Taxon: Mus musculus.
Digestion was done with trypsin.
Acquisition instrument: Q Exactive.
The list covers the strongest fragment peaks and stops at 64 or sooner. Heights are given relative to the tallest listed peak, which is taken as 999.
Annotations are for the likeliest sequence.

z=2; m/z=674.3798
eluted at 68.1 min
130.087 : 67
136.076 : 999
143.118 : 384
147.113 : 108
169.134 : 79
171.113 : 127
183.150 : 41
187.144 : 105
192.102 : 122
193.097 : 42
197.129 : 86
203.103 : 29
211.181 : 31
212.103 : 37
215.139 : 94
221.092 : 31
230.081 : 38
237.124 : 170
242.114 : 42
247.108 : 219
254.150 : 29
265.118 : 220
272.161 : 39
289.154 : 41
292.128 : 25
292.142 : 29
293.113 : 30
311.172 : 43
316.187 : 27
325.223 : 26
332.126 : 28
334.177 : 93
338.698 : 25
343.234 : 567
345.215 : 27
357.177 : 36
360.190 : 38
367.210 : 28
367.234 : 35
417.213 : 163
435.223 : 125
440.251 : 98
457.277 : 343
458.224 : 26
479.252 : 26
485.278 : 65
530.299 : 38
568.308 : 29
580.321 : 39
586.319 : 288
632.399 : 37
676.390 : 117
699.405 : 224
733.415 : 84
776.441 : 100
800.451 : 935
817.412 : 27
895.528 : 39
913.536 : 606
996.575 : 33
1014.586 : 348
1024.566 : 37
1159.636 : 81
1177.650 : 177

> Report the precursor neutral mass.
1346.745 Da, found by subtracting 1.00728 from the m/z and multiplying the difference by 2.

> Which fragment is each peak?
- 147.113: y1
- 343.234: y3
- 457.277: y4
- 586.319: y5
- 699.405: y6
- 800.451: y7
- 913.536: y8
- 1014.586: y9
- 1177.650: y10
- 171.113: b2
- 334.177: b3
- 435.223: b4
- 130.087: y1-NH3
- 325.223: y3-H2O
- 440.251: y4-NH3
- 568.308: y5-H2O
- 895.528: y8-H2O
- 996.575: y9-H2O
- 1159.636: y10-H2O
- 580.321: y10-H2O²⁺
- 417.213: b4-H2O
- 530.299: b5-H2O
- 143.118: a2
- 169.134: int. PV-CO
- 187.144: int. TL-CO
- 197.129: int. PV
- 212.103: int. NP
- 215.139: int. TL
- 237.124: int. YT-CO
- 247.108: int. YT-H2O
- 265.118: int. YT
- 311.172: int. NPV
- 316.187: int. TLT
- 357.177: int. LEN
- 458.224: int. TLEN
- 479.252: int. YTLT
- 136.076: imm. Y

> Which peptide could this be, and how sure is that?
GIYTLTLENPVK
Match confidence: very high

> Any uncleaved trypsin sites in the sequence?
The peptide contains none.

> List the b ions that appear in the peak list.
b2, b3 and b4.

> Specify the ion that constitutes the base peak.
Assignment for m/z 136.076: imm. Y, i.e. the immonium ion of tyrosine.